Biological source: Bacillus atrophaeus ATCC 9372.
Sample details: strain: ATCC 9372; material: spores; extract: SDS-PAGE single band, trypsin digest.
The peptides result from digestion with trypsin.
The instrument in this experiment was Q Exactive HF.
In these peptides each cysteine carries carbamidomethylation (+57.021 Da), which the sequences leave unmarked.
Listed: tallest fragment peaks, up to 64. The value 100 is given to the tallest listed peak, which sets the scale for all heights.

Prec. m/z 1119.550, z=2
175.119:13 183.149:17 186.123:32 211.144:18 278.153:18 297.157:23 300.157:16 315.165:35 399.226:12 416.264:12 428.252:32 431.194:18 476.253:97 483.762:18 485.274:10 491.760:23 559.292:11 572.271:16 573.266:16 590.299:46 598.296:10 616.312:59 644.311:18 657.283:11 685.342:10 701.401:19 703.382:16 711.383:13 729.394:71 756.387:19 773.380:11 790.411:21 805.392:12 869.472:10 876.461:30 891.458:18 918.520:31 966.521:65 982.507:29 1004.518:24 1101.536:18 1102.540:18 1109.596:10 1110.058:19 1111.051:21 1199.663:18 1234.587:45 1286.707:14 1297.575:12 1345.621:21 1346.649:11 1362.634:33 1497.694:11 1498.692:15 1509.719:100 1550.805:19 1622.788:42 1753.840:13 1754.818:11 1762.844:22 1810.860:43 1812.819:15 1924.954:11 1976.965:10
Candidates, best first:
1. GKEIGMIFQDPMTSLNPTMK [0.99]
Monoisotopic mass: 2237.0894 Da; Backbone bonds with an ion: 14 of 19; Source protein: Oligopeptide ABC transporter ATP-binding protein (BATR1942_03365, A0ABM5LUV5); Residues: 90-109; Residues the ladder does not order: G1-K2, D10-M12, P17-T18, M19-K20
Annotation:
175.119 13 unknown
183.149 17 unknown
186.123 32 b2
211.144 18 unknown
278.153 18 y2
297.157 23 b3-H2O
300.157 16 int(EIG)
315.165 35 b3
399.226 12 unknown
416.264 12 unknown
428.252 32 b4
431.194 18 int(EIGM)
476.253 97 y4
483.762 18 unknown
485.274 10 b5
491.760 23 unknown
559.292 11 unknown
572.271 16 unknown
573.266 16 y5-NH3
590.299 46 y5
598.296 10 b6-H2O
616.312 59 b6
644.311 18 int(PMTSLN)
657.283 11 unknown
685.342 10 unknown
701.401 19 a7
703.382 16 y6
711.383 13 b7-H2O
729.394 71 b7
756.387 19 unknown
773.380 11 y7-NH3
790.411 21 y7
805.392 12 unknown
869.472 10 unknown
876.461 30 b8
891.458 18 y8
918.520 31 unknown
966.521 65 unknown
982.507 29 unknown
1004.518 24 b9
1101.536 18 b10-H2O
1102.540 18 b10-NH3
1109.596 10 unknown
1110.058 19 unknown
1111.051 21 prec-NH3 2+
1199.663 18 unknown
1234.587 45 y11
1286.707 14 unknown
1297.575 12 unknown
1345.621 21 y12-NH3
1346.649 11 unknown
1362.634 33 y12
1497.694 11 unknown
1498.692 15 unknown
1509.719 100 y13
1550.805 19 unknown
1622.788 42 y14
1753.840 13 y15
1754.818 11 unknown
1762.844 22 b16
1810.860 43 y16
1812.819 15 unknown
1924.954 11 unknown
1976.965 10 unknown